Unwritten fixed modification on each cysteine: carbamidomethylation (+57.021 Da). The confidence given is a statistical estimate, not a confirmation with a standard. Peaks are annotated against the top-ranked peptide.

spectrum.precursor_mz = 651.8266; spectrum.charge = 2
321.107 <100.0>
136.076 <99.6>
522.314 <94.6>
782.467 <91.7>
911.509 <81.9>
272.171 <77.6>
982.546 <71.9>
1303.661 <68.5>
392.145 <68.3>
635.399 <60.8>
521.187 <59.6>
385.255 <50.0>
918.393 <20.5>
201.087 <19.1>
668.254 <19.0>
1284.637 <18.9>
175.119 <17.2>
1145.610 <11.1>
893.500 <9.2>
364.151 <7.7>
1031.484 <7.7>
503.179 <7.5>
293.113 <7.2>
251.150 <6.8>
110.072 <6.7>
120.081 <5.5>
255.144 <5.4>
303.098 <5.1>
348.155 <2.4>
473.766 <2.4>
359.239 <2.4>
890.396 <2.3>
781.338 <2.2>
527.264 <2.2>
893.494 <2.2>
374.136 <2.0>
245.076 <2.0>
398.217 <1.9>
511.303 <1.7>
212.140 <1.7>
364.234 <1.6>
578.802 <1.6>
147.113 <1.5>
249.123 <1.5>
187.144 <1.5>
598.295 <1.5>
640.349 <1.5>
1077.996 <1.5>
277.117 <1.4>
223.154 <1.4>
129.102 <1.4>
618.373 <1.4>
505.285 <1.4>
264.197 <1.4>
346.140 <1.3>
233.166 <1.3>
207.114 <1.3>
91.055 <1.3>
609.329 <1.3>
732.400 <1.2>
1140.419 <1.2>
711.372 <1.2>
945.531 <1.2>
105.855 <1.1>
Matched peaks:
- y1 +R, 175.12
- y2 +P, 272.17
- y3 +L, 385.26
- y4 +H, 522.31
- y5 +L, 635.40
- y6 +F, 782.47
- y7 +E, 911.51
- y8 +A, 982.55
- y9 +Y, 1145.61
- b2 +(+27.99)-EY, 321.11
- b3 +A, 392.15
- b4 +E, 521.19
- b5 +F, 668.25
- b6 +L, 781.34
- b7 +H, 918.39
- b8 +L, 1031.48
- y2-NH3, 255.14
- y4-NH3, 505.29
- y5-NH3, 618.37
- y7-H2O, 893.50
- b2-H2O, 303.10
- b3-H2O, 374.14
- b4-H2O, 503.18
- a2, 293.11
- a3, 364.15
- int AE, 201.09
- int LH-CO, 223.15
- int EF-CO, 249.12
- int LH, 251.15
- int EF, 277.12
- int AEF, 348.16
- int LHL, 364.23
- int FLH, 398.22
- int FLHL, 511.30
- int EFLH, 527.26
- Imm-H, 110.07
- Imm-F, 120.08
- Imm-Y, 136.08
Peptide matches:
- (+27.99)-EYAEFLHLPR (90%)
Molecular formula: C61H87N15O17
Error: -1.4 ppm
Bonds covered: 9 of 9
Observed mass: 1301.639 Da
Order taken from the database: none

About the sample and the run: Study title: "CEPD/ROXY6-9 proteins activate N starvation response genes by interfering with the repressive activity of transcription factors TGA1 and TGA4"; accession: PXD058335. This one is from Arabidopsis thaliana. Sample conditions: strain: Col-0; material: root; treatment: biotin 150 µM, 1 h; extract: streptavidin pull-down of biotinylated proteins. Protein cleavage by trypsin. Instrument of acquisition: Q Exactive HF. Processing: isotope clusters collapsed and converted to charge 1; other peaks left as measured.